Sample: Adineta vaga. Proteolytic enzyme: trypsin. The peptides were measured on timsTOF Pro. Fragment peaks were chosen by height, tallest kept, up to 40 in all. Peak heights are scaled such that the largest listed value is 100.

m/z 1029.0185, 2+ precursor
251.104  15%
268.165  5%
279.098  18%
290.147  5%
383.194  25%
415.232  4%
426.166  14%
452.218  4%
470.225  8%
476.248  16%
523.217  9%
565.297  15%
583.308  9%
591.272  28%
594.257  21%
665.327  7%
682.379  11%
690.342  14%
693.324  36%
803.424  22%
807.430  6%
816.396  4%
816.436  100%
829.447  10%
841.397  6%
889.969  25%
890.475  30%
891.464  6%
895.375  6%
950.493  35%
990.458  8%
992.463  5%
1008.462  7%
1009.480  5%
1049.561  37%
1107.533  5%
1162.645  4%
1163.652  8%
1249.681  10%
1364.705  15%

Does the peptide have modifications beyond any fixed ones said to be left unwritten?
No, none to report.

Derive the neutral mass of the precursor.
Multiplying (m/z − 1.00728) by 2 gives a neutral mass of 2056.022 Da.

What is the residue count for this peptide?
18 residues.

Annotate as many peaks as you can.
- 290.15: y2 +DR
- 476.25: y4 +SV
- 591.27: y5 +D
- 690.34: y6 +V
- 803.42: y7 +L
- 950.49: y8 +F
- 1049.56: y9 +V
- 1162.65: y10 +I
- 1249.68: y11 +S
- 1364.71: y12 +D
- 816.44: y15++ +PAV
- 889.97: y16++ +F
- 279.10: b2 +DY
- 426.17: b3 +F
- 523.22: b4 +P
- 594.26: b5 +A
- 693.32: b6 +V
- 895.38: b8 +DS
- 1008.46: b9 +I
- 1107.53: b10 +V
- 807.43: y15-H2O++
- 990.46: b9-H2O
- 251.10: a2
- 665.33: a6
- 268.17: int PAV
- 383.19: int PAVD
- 415.23: int FPAV
- 470.23: int PAVDS
- 583.31: int PAVDSI
- 890.48: y16++ isotope

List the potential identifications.
DYFPAVDSIVFLVDSVDR
Match confidence: near certain, 99%

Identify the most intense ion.
What appears at m/z 816.436 is y15++, namely the last 15 residues (PAVDSIVFLVDSVDR), charge 2+.

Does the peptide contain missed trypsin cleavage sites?
Count: 0.

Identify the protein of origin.
small monomeric GTPase (BJG266_LOCUS6031, A0A815KRR1, Adineta steineri), residues 84 to 101; it is shared, with other genes numbering 3.

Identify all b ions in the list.
b2, b3, b4, b5, b6, b8, b9 and b10.